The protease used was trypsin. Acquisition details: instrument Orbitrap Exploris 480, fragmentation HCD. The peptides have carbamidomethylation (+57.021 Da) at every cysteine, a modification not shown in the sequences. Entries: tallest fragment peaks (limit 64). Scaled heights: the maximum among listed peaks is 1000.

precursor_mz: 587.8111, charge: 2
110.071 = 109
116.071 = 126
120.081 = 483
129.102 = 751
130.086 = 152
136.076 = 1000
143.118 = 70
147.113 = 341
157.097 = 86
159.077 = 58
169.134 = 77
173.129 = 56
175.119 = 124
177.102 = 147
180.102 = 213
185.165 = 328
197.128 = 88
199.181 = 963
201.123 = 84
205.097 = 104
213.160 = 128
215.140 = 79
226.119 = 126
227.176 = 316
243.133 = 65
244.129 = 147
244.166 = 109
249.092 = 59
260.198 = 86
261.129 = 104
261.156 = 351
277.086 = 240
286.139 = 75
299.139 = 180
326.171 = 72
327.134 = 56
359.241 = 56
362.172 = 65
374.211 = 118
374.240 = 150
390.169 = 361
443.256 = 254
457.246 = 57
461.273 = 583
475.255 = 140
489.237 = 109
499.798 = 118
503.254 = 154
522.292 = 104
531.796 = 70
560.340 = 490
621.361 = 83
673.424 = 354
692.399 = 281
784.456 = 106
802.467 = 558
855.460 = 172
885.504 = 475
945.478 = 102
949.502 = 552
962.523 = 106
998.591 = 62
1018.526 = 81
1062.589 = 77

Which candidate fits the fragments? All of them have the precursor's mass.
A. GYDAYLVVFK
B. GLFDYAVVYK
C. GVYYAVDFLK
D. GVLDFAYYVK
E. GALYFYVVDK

GVYYAVDFLK, candidate C. Matched b and y ions: 1 for A, 1 for B, 8 for C, 3 for D and 1 for E.

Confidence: 0.99
Annotated peaks: imm. F (120.081), a2 (129.102), y1-NH3 (130.086), imm. Y (136.076), y1 (147.113), b2 (157.097), y2 (260.198), internal-AVD (286.139), internal-VDF (362.172), internal-VDFL (475.255), y4 (522.292), y5 (621.361), y6 (692.399), y7 (855.460), y8 (1018.526)
Looks chimeric with: LLM[Oxidation]ELVSLNK, 2+, precursor 588.34. Ions: b2 (227.176), y2 (261.156), b3 (374.211), y3 (374.240), y4 (461.273), b4 (503.254), y5 (560.340), y6 (673.424), y7 (802.467), y8 (949.502), y9 (1062.589)